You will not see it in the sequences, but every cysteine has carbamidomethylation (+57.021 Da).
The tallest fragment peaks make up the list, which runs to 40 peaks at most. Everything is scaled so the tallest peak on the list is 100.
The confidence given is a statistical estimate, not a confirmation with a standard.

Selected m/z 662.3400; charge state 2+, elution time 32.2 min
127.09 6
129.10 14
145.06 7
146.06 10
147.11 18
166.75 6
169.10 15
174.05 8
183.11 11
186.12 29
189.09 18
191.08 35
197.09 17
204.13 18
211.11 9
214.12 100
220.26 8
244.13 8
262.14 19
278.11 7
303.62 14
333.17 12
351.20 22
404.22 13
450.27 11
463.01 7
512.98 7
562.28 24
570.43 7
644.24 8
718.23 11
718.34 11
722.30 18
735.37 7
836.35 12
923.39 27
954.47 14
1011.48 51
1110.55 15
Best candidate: VNVGGSCTVVFGK
Conf.: 0.99
Could also be: -
Formula: C57H94N16O18S
Monoisotopic mass: 1322.6653 Da
Share of listed intensity explained: 49%
Cleavages seen: 7 of 12
From protein: Uncharacterized protein (DDB_G0285923, Q54MI4)
Precursor neutral mass: 1322.665 Da
Order not shown by the fragments: V1-N2, G5-V9
Peaks accounted for: 129.10 (y1-H2O), 145.06 (int(GS)), 147.11 (y1), 186.12 (a2), 197.09 (b2-NH3), 204.13 (y2), 214.12 (b2), 351.20 (y3), 450.27 (y4), 954.47 (y9), 1011.48 (y10), 1110.55 (y11)

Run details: The specimen is from Dictyostelium discoideum. Experimental condition: material: culture supernatant (secretome); treatment: starvation; time: 6 h; medium: phosphate buffer-sorbitol with 100 µM CaCl2. Proteolytic enzyme: trypsin. For these measurements the instrument was Q Exactive.